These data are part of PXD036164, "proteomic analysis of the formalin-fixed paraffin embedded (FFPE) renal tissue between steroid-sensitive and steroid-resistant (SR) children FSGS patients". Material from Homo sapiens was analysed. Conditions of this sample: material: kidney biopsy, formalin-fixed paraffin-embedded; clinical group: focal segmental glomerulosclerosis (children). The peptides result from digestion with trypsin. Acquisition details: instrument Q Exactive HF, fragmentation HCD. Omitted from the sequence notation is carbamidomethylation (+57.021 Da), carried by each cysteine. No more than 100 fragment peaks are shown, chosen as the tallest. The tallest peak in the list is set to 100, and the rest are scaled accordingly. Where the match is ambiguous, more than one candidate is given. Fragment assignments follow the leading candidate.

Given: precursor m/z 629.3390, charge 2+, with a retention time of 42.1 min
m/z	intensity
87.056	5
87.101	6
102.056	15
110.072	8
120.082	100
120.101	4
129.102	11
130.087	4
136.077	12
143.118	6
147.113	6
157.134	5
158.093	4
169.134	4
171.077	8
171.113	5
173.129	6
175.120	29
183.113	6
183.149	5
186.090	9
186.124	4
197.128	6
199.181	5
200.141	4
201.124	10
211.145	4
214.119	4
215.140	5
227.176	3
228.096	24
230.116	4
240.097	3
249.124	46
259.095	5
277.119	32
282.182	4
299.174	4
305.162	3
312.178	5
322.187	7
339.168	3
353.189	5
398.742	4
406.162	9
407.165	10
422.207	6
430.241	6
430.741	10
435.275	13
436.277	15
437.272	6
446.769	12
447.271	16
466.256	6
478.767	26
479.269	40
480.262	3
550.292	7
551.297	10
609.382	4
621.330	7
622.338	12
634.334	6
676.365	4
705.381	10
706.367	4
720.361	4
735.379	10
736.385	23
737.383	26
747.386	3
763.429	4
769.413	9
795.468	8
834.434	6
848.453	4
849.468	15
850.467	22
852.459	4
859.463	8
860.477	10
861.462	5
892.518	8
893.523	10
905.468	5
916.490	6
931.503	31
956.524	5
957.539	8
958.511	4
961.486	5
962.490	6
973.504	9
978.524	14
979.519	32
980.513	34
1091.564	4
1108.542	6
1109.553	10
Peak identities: 175.12 y1 +R, 676.37 y5, 834.43 y7 +SA, 931.50 y8 +P, 466.26 y8 2+, 171.08 b2 +(fo)-AA, 228.10 b3 +G, 158.09 y1-NH3
Peptide call: (fo)-AAGVPSATITWR (very low)